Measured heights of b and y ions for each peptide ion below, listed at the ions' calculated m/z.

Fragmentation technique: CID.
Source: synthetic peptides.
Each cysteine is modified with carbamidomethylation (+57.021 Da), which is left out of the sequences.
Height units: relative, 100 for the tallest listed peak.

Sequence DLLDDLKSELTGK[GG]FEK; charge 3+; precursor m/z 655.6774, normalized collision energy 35
229.118	12 b2
333.184	1 y4^2
342.202	6 b3
361.695	2 y5^2
412.219	10 y6^2
423.224	4 y3
450.737	1 b8^2
457.229	3 b4
468.761	7 y7^2
515.259	2 b9^2
533.282	1 y8^2
571.801	2 b10^2
572.256	5 b5
576.798	5 y9^2
622.324	9 b11^2
640.846	6 y10^2
665.362	4 y4
685.340	4 b6
697.388	6 y11^2
722.383	20 y5
754.901	9 y12^2
771.904	4 b13^2
812.415	100 y13^2
823.431	17 y6
845.438	4 b14^2
868.957	72 y14^2
900.467	3 b8
909.960	7 b15^2
925.499	2 y15^2
936.515	4 y7
1029.510	7 b9
1142.594	3 b10
1152.589	2 y9
1243.642	1 b11

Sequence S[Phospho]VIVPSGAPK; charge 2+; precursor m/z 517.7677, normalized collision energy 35
244.166	6 y2
267.074	6 b2
278.658	1 y6^2
315.203	2 y3
372.224	1 y4
380.158	57 b3
384.734	8 y8^2
459.256	3 y5
479.227	54 b4
556.309	100 y6
655.377	78 y7
768.461	16 y8
791.370	5 b8

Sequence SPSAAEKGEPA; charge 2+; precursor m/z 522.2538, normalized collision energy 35
185.092	4 b2
187.108	34 y2
272.124	2 b3
343.161	7 b4
351.177	2 y7^2
373.172	1 y4
386.695	4 y8^2
414.198	9 b5
429.204	8 b9^2
430.211	8 y9^2
477.730	26 b10^2
478.738	18 y10^2
543.241	2 b6
630.309	15 y6
671.336	4 b7
701.346	36 y7
728.357	2 b8
772.384	7 y8
857.400	100 b9
859.416	14 y9

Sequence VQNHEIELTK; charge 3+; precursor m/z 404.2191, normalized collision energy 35
147.113	2 y1
228.134	10 b2
240.122	2 b4^2
248.160	3 y2
304.643	7 b5^2
361.245	8 y3
425.706	2 b7^2
435.240	3 y7^2
479.236	3 b4
490.287	9 y4
492.261	100 y8^2
532.772	1 b9^2
556.291	44 y9^2
603.371	7 y5
608.279	1 b5
732.414	4 y6

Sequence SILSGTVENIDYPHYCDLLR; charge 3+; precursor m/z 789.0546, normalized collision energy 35
314.207	8 b3
401.239	8 b4
458.261	4 b5
488.737	11 y7^2
537.263	13 y8^2
559.309	5 b6
618.795	30 y9^2
658.377	8 b7
676.345	14 y5
732.851	12 y11^2
763.878	1 b14^2
839.408	2 y6
845.410	6 b15^2
854.393	53 y13^2
903.928	34 y14^2
954.451	19 y15^2
982.962	60 y16^2
1014.547	5 b10
1026.478	100 y17^2
1073.520	18 y8
1083.020	70 y18^2
1096.022	1 b19^2
1129.573	13 b11
1236.583	2 y9
1292.637	2 b12

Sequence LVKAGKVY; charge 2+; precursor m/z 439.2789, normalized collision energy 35
182.081	18 y1
213.160	18 b2
281.150	11 y2
333.203	100 y6^2
341.255	4 b3
348.742	19 b7^2
382.737	13 y7^2
409.245	2 y3
412.292	10 b4
466.266	18 y4
469.313	1 b5
537.303	38 y5
597.408	16 b6
665.398	77 y6
696.477	20 b7
764.466	4 y7

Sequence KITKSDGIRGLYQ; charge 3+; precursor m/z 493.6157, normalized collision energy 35
147.076	9 y1
242.186	1 b2
310.140	9 y2
337.198	8 b6^2
365.708	1 b7^2
403.730	3 y7^2
461.243	1 y8^2
471.329	5 b4
480.245	3 y4
500.301	3 b9^2
504.759	3 y9^2
558.361	1 b5
568.807	3 y10^2
585.354	22 b11^2
619.330	34 y11^2
636.346	5 y5
666.885	100 b12^2
673.388	1 b6
675.872	41 y12^2
806.452	8 y7
1008.511	1 y9

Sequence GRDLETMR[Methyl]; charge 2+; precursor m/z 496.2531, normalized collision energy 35
189.135	62 y1
214.130	21 b2
275.636	28 y4^2
286.145	3 b5^2
320.175	11 y2
329.157	51 b3
332.178	2 y5^2
336.669	3 b6^2
389.692	6 y6^2
402.189	5 b7^2
421.223	100 y3
442.241	19 b4
467.742	56 y7^2
550.265	42 y4
571.283	63 b5
663.349	76 y5
672.331	27 b6
778.376	97 y6
803.372	82 b7

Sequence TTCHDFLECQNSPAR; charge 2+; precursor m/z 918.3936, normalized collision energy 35
343.209	19 y3
363.133	1 b3
430.241	12 y4
438.189	2 b7^2
500.192	9 b4
544.284	21 y5
582.726	1 b9^2
611.288	3 y10^2
615.219	54 b5
672.342	22 y6
737.331	66 y12^2
762.288	42 b6
817.346	77 y13^2
831.338	5 b14^2
832.373	100 y7
867.870	15 y14^2
875.372	70 b7
961.416	92 y8
1004.414	50 b8
1074.500	62 y9
1164.445	13 b9
1221.568	75 y10
1292.503	9 b10
1336.595	74 y11
1406.546	13 b11
1473.654	22 y12
1493.578	18 b12
1590.631	1 b13
1633.685	4 y13
1661.668	5 b14

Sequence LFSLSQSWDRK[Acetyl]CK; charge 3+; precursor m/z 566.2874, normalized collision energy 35
261.160	10 b2
348.192	1 b3
467.732	1 y6^2
575.277	1 y8^2
618.793	10 y9^2
675.335	4 y10^2
676.366	2 b6
718.851	100 y11^2
792.385	7 y12^2

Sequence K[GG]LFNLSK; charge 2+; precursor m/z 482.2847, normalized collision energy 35
147.113	4 y1
234.145	17 y2
347.229	11 y3
356.229	33 b2
361.216	1 y6^2
365.716	1 b5^2
409.232	2 b6^2
461.272	24 y4
503.298	15 b3
608.340	100 y5
617.341	7 b4
721.424	15 y6
730.425	21 b5
817.457	15 b6